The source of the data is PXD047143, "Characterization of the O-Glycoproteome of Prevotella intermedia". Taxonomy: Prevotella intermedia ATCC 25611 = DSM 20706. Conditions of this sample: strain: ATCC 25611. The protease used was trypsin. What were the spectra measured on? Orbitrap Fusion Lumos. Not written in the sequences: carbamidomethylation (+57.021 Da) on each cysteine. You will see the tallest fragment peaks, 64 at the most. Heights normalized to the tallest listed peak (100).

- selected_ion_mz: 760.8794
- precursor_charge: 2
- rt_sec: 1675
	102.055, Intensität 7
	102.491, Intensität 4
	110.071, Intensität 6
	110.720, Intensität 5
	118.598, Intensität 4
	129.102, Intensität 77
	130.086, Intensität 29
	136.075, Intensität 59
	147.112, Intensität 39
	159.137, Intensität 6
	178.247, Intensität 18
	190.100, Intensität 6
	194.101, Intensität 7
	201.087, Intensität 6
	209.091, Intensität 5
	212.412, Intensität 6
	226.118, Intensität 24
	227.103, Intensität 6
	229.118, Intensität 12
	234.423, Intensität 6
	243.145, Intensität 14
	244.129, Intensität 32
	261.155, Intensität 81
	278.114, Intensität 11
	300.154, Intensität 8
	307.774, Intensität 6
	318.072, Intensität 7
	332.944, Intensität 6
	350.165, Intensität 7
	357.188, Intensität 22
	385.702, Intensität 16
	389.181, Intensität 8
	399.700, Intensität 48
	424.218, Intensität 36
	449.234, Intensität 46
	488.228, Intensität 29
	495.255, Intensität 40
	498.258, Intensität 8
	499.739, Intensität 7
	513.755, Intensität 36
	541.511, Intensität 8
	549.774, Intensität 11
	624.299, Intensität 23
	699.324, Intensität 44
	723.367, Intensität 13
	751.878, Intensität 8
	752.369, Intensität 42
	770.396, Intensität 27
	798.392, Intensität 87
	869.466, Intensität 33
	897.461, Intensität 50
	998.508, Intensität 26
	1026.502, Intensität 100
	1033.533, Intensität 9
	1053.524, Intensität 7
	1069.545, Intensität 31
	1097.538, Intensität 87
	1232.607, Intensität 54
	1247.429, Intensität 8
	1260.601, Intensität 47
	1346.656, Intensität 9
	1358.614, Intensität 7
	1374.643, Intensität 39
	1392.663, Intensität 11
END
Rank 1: RAEMPNVVEAYNK (confidence 99%)
Modifications: none | Calculated mass: 1519.7453 Da | Precursor mass error: -0.7 ppm | Explained intensity: 86%
Peaks accounted for:
y1	147.112
y2	261.155
y3	424.218
y4	495.255
y5	624.299
y6	723.367
y9	1033.533
b3	357.188
b4	488.228
b6	699.324
b6 2+	350.165
b7	798.392
b7 2+	399.700
b8	897.461
b8 2+	449.234
b9	1026.502
b9 2+	513.755
b10	1097.538
b11	1260.601
b12	1374.643
y1-H2O	129.102
y1-NH3	130.086
y2-H2O	243.145
y2-NH3	244.129
a7	770.396
a8	869.466
a9	998.508
a10	1069.545
a11	1232.607
a12	1346.656
precursor-H2O 2+	751.878
precursor-NH3 2+	752.369
int(AE)	201.087
int(VE)	229.118
int(YN)	278.114
int(VEA)	300.154
imm(E)	102.055
imm(Y)	136.075